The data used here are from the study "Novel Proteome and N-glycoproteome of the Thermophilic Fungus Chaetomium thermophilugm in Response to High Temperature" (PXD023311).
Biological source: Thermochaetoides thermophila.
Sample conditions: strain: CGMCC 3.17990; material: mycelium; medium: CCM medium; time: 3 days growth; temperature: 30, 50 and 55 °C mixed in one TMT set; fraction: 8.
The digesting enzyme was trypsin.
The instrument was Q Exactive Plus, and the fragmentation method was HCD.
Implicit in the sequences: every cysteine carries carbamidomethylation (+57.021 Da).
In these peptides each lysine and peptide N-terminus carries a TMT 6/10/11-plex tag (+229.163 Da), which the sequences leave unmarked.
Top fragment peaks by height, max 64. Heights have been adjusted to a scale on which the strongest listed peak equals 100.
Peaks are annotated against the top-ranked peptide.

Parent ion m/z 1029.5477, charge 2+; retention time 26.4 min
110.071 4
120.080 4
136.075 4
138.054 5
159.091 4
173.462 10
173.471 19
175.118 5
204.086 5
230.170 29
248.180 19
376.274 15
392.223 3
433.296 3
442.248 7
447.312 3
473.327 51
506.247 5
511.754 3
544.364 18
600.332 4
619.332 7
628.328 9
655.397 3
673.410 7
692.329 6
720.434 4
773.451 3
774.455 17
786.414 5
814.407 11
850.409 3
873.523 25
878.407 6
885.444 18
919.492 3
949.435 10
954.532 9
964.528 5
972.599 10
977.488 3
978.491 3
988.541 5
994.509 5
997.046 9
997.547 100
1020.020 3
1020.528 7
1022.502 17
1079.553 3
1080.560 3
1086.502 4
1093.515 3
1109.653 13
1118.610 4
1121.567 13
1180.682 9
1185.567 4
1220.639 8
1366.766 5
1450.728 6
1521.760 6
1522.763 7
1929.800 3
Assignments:
110.071 → immonium H
159.091 → immonium W
230.170 → tag ion
376.274 → y1
442.248 → b2-64
473.327 → y2
506.247 → b2
544.364 → y3
628.328 → b3-64
655.397 → y4-18
673.410 → y4
692.329 → b3
774.455 → y5
814.407 → b4-64
850.409 → a4
873.523 → y6
878.407 → b4
885.444 → b5-64
949.435 → b5
972.599 → y7
997.547 → parent-64^2+
1020.528 → parent-18^2+
1022.502 → b6-64
1086.502 → b6
1109.653 → y8
1121.567 → b7-64
1180.682 → y9
1185.567 → b7
1220.639 → b8-64
1366.766 → y10
1450.728 → b10-64
1521.760 → b11-64
1522.763 → b11-64 isotope
Top hit: M[Oxidation]EWWAHVVTEAPK
Conf.: secure
Mods: oxidation on M1
Formula: C90[13C]8H146N20[15N]2O24S
Monoisotopic mass: 2057.0810 Da
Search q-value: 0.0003
Protein match: Nuclear movement protein nudC (CTHT_0060780, G0SF47)
Residues: 132-144
Organism: Chaetomium thermophilum
Neutral mass: 2057.081 Da